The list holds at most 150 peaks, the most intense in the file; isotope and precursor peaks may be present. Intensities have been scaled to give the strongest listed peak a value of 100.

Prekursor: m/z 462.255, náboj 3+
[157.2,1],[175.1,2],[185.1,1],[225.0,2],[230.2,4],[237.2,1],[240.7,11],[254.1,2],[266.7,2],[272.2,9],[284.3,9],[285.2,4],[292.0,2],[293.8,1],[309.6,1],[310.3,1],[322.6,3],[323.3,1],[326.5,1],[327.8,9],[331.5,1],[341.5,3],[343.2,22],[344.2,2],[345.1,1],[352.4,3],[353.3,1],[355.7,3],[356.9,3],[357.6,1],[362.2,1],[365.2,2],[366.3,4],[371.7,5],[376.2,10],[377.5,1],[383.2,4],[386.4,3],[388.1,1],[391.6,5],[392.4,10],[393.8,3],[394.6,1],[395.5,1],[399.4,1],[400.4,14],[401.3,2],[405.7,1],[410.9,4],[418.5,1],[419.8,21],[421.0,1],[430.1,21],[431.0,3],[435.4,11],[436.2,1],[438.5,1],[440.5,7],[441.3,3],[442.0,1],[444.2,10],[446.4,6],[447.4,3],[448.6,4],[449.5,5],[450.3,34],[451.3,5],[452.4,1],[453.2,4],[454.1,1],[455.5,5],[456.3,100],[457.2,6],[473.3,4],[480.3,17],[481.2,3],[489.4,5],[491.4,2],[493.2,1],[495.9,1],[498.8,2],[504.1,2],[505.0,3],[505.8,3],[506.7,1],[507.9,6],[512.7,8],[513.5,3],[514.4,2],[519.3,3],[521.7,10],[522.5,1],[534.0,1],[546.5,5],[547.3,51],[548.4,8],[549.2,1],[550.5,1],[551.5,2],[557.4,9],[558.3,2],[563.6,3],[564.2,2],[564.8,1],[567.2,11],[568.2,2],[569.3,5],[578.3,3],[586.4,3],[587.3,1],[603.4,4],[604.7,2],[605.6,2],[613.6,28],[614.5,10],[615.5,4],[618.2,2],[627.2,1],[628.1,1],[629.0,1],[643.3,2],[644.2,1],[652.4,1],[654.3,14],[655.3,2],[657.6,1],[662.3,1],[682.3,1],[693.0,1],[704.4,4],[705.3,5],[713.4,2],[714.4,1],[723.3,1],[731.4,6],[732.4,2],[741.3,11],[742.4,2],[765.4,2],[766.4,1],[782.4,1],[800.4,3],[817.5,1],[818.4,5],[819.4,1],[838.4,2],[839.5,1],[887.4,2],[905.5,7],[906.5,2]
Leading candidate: (+229.16)-GLFPSSSHAPR [99%]
Chemical formula: C59[13C]4H98N17[15N]O17; Share of listed intensity explained: 48%; Cleavages seen: 9 of 10; Taxon: Rattus norvegicus; Neutral mass: 1383.743 Da; Specificity: one end was not made by the enzyme; Order taken from the database: G1-L2
Peak assignments: y1 at 175.1 | y4²⁺ at 240.7 | y2 at 272.2 | y5²⁺ at 284.3 | y6²⁺ at 327.8 | y3 at 343.2 | b2 at 400.4 | b2 iso1 at 401.3 | y8²⁺ at 419.8 | b7-H2O²⁺ at 444.2 | precursor-H2O³⁺ at 456.3 | y4 at 480.3 | y4 iso1 at 481.2 | b8²⁺ at 521.7 | b3 at 547.3 | b3 iso1 at 548.4 | b9²⁺ at 557.4 | y5 at 567.2 | y5 iso1 at 568.2 | y6 at 654.3 | y6 iso1 at 655.3 | b5 at 731.4 | b5 iso1 at 732.4 | y7 at 741.3 | y7 iso1 at 742.4 | b6 at 818.4 | b6 iso1 at 819.4 | b7 at 905.5 | b7 iso1 at 906.5

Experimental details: The sample under study is from Rattus norvegicus. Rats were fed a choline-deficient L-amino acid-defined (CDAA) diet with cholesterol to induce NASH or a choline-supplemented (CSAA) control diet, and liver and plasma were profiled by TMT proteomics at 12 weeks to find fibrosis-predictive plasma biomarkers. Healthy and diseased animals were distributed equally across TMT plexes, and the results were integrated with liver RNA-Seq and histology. Conditions of this sample: strain: Han Wistar (RjHan:WI); time: 12 weeks on diet; diet: CDAA and CSAA animals mixed in one TMT plex. Protein cleavage by trypsin. Spectra from Orbitrap Fusion Lumos, fragmentation method CID. The fragment scans are low resolution (about ±0.5 m/z).